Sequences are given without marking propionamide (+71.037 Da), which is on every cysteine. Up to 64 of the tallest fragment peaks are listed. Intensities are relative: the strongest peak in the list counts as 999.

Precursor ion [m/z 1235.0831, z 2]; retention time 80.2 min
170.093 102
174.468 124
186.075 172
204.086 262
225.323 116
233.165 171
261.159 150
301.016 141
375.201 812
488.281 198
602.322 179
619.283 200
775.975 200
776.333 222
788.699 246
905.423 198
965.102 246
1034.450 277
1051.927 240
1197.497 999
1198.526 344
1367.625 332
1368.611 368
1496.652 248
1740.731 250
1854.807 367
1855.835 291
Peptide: IFNIQLEDEGIYECEAENIR
Est. probability: 0.99
Lower-ranked matches: none found
Formula: C107H165N27O38S | Theoretical neutral mass: 2468.1530 Da | Error: -0.5 ppm | Share of listed intensity explained: 51% | Cleavages seen: 10 of 19 | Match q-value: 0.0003 | Protein: Contactin-1 (CNTN1, Q12860) | Precursor neutral mass: 2468.152 Da | Order not fixed by the main ion series: I1-F2, Q5-L6, E7-D8, G10-I11, C14-E15, A16-R20
Peaks accounted for: a(2) (233.17), b(2) (261.16), b(3) (375.20), b(4) (488.28), y(5) (602.32), y(7) (905.42), y(8) (1034.45), y(9) (1197.50), y(11) (1367.63), y(12) (1496.65), y(14) (1740.73)

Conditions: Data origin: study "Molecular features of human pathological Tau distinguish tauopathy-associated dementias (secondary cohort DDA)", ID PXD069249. Derived from Homo sapiens. enzyme=trypsin. Mass spectrometer: Q Exactive HF. Fragmentation method: HCD.